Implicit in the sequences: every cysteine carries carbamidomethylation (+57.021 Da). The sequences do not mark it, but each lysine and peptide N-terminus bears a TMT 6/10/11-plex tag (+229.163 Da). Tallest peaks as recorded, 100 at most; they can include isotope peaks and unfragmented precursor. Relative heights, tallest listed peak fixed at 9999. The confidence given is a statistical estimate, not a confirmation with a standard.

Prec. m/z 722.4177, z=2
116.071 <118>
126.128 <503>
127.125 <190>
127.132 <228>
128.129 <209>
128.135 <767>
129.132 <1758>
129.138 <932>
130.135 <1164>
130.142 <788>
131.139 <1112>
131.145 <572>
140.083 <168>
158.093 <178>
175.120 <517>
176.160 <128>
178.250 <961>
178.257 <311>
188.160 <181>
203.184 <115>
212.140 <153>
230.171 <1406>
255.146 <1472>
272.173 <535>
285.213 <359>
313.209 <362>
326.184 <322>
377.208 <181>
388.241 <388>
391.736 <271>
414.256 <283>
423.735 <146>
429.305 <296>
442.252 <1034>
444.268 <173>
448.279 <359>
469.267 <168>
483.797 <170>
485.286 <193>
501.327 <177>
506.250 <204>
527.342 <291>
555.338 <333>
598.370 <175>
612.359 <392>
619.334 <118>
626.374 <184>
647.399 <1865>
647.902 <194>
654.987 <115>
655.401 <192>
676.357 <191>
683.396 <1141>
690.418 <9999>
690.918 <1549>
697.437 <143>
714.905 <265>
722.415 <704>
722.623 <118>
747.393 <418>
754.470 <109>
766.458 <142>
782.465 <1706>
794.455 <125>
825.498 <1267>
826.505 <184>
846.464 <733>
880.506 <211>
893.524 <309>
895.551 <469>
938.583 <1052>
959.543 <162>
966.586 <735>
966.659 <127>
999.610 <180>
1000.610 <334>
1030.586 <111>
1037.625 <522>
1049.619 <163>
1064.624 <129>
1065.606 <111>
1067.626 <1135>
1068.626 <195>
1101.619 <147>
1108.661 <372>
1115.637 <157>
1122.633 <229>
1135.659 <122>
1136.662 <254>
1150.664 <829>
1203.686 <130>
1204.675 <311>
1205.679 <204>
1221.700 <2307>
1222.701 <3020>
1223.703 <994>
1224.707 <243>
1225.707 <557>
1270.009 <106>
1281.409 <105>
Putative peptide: M(ox)EIGAVIAAAPR
Confidence in the match: confident
Mods: oxidation on M1
Calculated mass: 1442.8118 Da
Explained intensity: 66%
Bond coverage: 11 of 11
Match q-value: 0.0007
Source protein: Phosphoribosylformylglycinamidine synthase (Dhaf_1471, B8FNZ8)
Protein positions: 425-436
Taxon: Desulfitobacterium hafniense
Neutral mass: 1442.821 Da
Stretches of unproven order: none
Matched peaks:
126.128,reporter
127.125,reporter
127.132,reporter
128.129,reporter
128.135,reporter
129.132,reporter
129.138,reporter
130.135,reporter
130.142,reporter
131.139,reporter
131.145,reporter
158.093,y1-NH3+
175.120,y1+
230.171,whole tag
255.146,y2-NH3+
272.173,y2+
326.184,y3-NH3+
377.208,b1+
442.252,b2-CH4SO+
485.286,y5+
506.250,b2+
555.338,b3-CH4SO+
598.370,y6+
612.359,b4-CH4SO+
619.334,b3+
676.357,b4+
683.396,b5-CH4SO+
690.418,parent-CH4SO++
690.918,parent-CH4SO++ M+1
697.437,y7+
722.415,parent++
747.393,b5+
782.465,b6-CH4SO+
825.498,y9+
826.505,y9+ M+1
846.464,b6+
895.551,b7-CH4SO+
938.583,y10+
959.543,b7+
966.586,b8-CH4SO+
1030.586,b8+
1037.625,b9-CH4SO+
1049.619,y11-H2O+
1067.626,y11+
1068.626,y11+ M+1
1101.619,b9+
1108.661,b10-CH4SO+

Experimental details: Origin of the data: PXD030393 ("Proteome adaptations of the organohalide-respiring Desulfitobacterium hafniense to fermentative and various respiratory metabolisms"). The biological material was derived from Desulfitobacterium hafniense DCB-2. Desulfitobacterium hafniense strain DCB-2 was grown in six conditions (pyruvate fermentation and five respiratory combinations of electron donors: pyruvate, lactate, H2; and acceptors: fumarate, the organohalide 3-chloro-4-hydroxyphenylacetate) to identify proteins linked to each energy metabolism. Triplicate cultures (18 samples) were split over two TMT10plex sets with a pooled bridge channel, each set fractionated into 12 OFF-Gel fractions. Sample conditions: strain: DCB-2; material: cells; extract: OFF-Gel peptide fraction; fraction: 08. The proteins had been digested by trypsin. Precursors were fragmented using HCD; instrument: Orbitrap Fusion Lumos.